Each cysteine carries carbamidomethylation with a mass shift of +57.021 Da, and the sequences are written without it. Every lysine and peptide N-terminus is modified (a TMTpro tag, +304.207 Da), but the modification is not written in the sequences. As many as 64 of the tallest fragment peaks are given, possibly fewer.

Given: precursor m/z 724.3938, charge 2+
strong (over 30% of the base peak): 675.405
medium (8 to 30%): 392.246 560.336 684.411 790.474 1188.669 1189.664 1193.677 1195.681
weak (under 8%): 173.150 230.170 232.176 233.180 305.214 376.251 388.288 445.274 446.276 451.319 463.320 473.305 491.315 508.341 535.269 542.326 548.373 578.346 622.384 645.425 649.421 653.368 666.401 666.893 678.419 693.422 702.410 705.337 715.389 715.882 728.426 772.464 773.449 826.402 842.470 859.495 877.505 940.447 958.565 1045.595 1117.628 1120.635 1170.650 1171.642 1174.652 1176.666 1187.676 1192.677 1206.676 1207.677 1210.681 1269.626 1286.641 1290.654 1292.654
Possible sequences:
1. SVS[+79.9663]PANGK (0.99)
Modified residues: phosphorylation on S3; Chemical formula: C47[13C]14H105N12[15N]4O21P; Precursor mass error: +0.1 ppm; Intensity explained: 57%; Bond coverage: 7 of 7; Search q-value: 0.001; Protein: NHS-like protein 1 (NHSL1, Q5SYE7); Precursor neutral mass: 1446.773 Da; Residues the ladder does not order: none
Assignments: intact tag at 305.21, b1 at 392.25, y1 at 451.32, a2 at 463.32, b2-H2O at 473.31, b2 at 491.32, y2 at 508.34, b3-H3PO4 at 560.34, y3 at 622.38, prec-H3PO4(2+) at 675.41, y4 at 693.42, prec-H2O(2+) at 715.39, prec-NH3(2+) at 715.88, b5-H3PO4 at 728.43, y5-NH3 at 773.45, y5 at 790.47, b5 at 826.40, b6-H3PO4 at 842.47, y6-H3PO4 at 859.50, b6 at 940.45, y7-H3PO4 at 958.57

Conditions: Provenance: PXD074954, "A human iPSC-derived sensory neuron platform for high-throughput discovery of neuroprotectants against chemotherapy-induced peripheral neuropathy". Sample species: Homo sapiens. The study builds a human iPSC-derived sensory neuron model of paclitaxel-induced axon degeneration and screens kinase inhibitors for neuroprotection, identifying STE20 kinases (MAP4K4, MINK1, TNIK) as targets. This dataset holds the 24 high-pH reversed-phase fractions of one TMTpro 18plex phosphoproteome multiplex, in which the compared conditions are mixed within each run. Proteins were cut into peptides with trypsin. Peptides were fragmented with HCD and the spectra were recorded on Orbitrap Ascend.